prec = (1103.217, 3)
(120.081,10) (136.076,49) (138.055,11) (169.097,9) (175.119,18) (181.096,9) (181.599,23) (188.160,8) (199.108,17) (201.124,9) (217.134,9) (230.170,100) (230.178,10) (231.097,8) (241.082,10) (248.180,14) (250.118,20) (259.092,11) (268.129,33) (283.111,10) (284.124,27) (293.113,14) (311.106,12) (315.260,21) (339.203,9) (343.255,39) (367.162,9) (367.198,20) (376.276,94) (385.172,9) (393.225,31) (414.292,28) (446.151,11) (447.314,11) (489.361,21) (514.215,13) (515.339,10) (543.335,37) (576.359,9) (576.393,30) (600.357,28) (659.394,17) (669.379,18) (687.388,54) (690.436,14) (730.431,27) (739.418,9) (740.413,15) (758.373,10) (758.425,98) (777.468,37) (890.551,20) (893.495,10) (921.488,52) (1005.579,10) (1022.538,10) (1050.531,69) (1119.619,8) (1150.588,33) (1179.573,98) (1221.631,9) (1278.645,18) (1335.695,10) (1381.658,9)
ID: [+229.1629]-LAEGSAYEEVPTSVM[+15.9949]YSENDISNSIK[+229.1629]
Est. probability: 99%
Also possible: none
Elemental formula: C137[13C]8H229N31[15N]2O52S
Calculated monoisotopic mass: 3306.6219 Da
Intensity explained: 76%
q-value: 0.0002
From protein: 1-phosphatidylinositol 4,5-bisphosphate phosphodiesterase gamma-1 (Plcg1, P10686)
Location: 466-491
Taxon: Rattus norvegicus
Measured neutral mass: 3306.629 Da
Order taken from the database: P11-Y16, S17-E18
Matched peaks:
y1 +K[+229.1629] 376.28
y2 +I 489.36
y3 +S 576.39
y4 +N 690.44
y5 +S 777.47
y6 +I 890.55
y7 +D 1005.58
y8 +N 1119.62
y10 +SE 1335.70
b1 +[+229.1629]-L 343.26
b2 +A 414.29
b3 +E 543.34
b4 +G 600.36
b5 +S 687.39
b6 +A 758.43
b7 +Y 921.49
b8 +E 1050.53
b9 +E 1179.57
b10 +V 1278.65
b5-H2O 669.38
b6-H2O 740.41
a1 315.26
a3 515.34
a5 659.39
a6 730.43
a7 893.50
a8 1022.54
int(PT-H2O) 181.10
int(PT) 199.11
int(IS) 201.12
int(EE-CO) 231.10
int(EE-H2O) 241.08
int(EE) 259.09
int(M[+15.9949]Y-CO) 283.11
int(YE) 293.11
int(M[+15.9949]Y) 311.11
int(SEND) 446.15
imm. Y 136.08
tag ion 230.17

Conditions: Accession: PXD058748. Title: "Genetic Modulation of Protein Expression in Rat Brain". The material is from Rattus norvegicus. Recorded for this sample: material: whole brain. The sample was digested using trypsin. Acquisition details: instrument Orbitrap Fusion, fragmentation HCD.